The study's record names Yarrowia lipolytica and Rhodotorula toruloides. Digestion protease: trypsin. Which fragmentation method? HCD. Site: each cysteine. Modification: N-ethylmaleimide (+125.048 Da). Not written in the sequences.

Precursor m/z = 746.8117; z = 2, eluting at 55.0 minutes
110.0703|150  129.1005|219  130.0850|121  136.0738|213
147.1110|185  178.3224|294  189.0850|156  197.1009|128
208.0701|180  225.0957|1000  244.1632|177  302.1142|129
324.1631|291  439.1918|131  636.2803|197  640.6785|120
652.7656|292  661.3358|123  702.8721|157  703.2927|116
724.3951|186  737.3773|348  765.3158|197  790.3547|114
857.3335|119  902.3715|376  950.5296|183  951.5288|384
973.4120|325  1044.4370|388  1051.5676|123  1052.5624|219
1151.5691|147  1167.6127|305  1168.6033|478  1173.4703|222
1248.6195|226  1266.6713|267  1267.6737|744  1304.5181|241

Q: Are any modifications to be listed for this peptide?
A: No.

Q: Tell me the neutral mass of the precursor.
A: It comes to 1491.609 Da, via (m/z − 1.00728) × 2.

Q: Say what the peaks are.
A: imm H at 110.0703 | y1-H2O at 129.1005 | y1-NH3 at 130.0850 | y1 at 147.1110 | b2 at 189.0850 | b3-H2O at 302.1142 | y4 at 636.2803 | y10++ at 652.7656 | y11++ at 703.2927 | y5 at 765.3158 | b8 at 857.3335 | y6 at 902.3715 | y7 at 973.4120 | y8 at 1044.4370 | y9 at 1173.4703 | y10 at 1304.5181

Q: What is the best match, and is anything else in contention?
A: STMEAAHEFCNK
Estimated confidence: 99%
Other candidates: none

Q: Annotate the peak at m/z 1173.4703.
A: The peak at m/z 1173.4703 is y9: the last 9 residues (EAAHEFCNK), charge 1+.

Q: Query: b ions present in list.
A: b2 and b8.

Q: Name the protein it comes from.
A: Pyrimidine-specific carbamoyl phosphate synthase-aspartate carbamoyl transferase (Rt10032_c01g0469, A0A511K7X6, Rhodotorula toruloides), residues 1171 to 1182 (shared; other genes: 3).